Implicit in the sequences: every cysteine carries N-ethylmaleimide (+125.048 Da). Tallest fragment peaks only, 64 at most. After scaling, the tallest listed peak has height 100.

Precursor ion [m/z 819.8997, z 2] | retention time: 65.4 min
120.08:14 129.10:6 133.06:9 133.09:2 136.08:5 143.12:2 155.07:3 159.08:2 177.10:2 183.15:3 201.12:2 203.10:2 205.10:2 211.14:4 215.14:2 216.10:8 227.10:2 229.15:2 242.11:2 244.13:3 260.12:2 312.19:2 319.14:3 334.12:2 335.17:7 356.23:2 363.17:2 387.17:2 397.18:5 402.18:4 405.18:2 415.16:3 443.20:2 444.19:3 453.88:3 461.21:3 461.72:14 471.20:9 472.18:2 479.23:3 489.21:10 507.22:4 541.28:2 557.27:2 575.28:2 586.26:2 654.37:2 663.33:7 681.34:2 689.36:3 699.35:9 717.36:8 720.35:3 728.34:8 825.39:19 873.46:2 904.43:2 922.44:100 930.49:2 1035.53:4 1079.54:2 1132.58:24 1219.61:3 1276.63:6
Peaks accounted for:
  120.08 imm. F
  159.08 b2
  177.10 int. GF-CO
  183.15 int. PL-CO
  203.10 y2
  205.10 int. GF
  211.14 int. PL
  216.10 b3
  242.11 y3-H2O
  260.12 y3
  319.14 int. GGFG
  335.17 a4
  363.17 b4
  397.18 y4
  402.18 b5-H2O
  461.72 y9++
  479.23 a6
  489.21 b6-H2O
  507.22 b6
  586.26 b7-H2O
  663.33 int. PPPSFH
  681.34 b14-H2O++
  689.36 a8
  699.35 b8-H2O
  717.36 b8
  728.34 y7
  825.39 y8
  904.43 y9-H2O
  922.44 y9
  1035.53 y10
  1132.58 y11
  1219.61 y12
  1276.63 y13
Sequences that fit:
1. TGGFGSPLPPPSFHGPS | high, 99%
Modifications: none
Molecular formula: C76H107N19O22
Mass error: +0.6 ppm
Share of listed intensity explained: 76%
Protein match: SHSP domain-containing protein (hsp-25, Q17849)
Residues: 93-109
Protein's organism: Caenorhabditis elegans
Residues the ladder does not order: T1-G2, P11-F13, P16-S17

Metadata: The sample is from Caenorhabditis elegans. Conditions of this sample: material: whole worms; genotype: wild type; time: day 5 of adulthood; extract: diGly (K-ε-GG) peptide enrichment; treatment: rpn-6 RNAi. Proteins were subjected to digestion with trypsin. Setup: Q Exactive HF, HCD.